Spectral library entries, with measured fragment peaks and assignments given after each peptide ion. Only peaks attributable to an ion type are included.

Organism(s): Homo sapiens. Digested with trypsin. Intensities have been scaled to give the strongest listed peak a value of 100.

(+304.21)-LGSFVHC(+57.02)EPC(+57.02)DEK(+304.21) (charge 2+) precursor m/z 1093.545
305.214 40 intact tag
390.303 37 a(1)
418.297 100 b(1)
451.319 30 y(1)
562.351 28 b(3)
709.419 30 b(4)
808.489 41 b(5)
855.416 12 y(4)
945.546 25 b(6)
952.472 35 y(5)
1378.607 13 y(8)
P(correct): 0.99

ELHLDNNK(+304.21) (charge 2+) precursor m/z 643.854
215.138 11 a(2)
223.154 31 int. LH-CO
251.149 47 int. LH
305.213 24 intact tag
362.181 65 b(3)-H2O
366.177 11 int. HLD
380.192 100 b(3)
451.319 29 y(1)
475.265 7 b(4)-H2O
480.220 7 int. HLDN
493.276 4 b(4)
514.280 5 y(6)-NH3²⁺
522.792 6 y(6)²⁺
548.334 6 y(2)-NH3
565.362 24 y(2)
590.292 6 b(5)-H2O
608.303 5 b(5)
662.378 7 y(3)-NH3
679.405 37 y(3)
777.406 15 y(4)-NH3
794.432 65 y(4)
836.391 4 b(7)
889.503 4 y(5)-H2O
890.497 4 y(5)-NH3
907.516 35 y(5)
P(correct): 0.99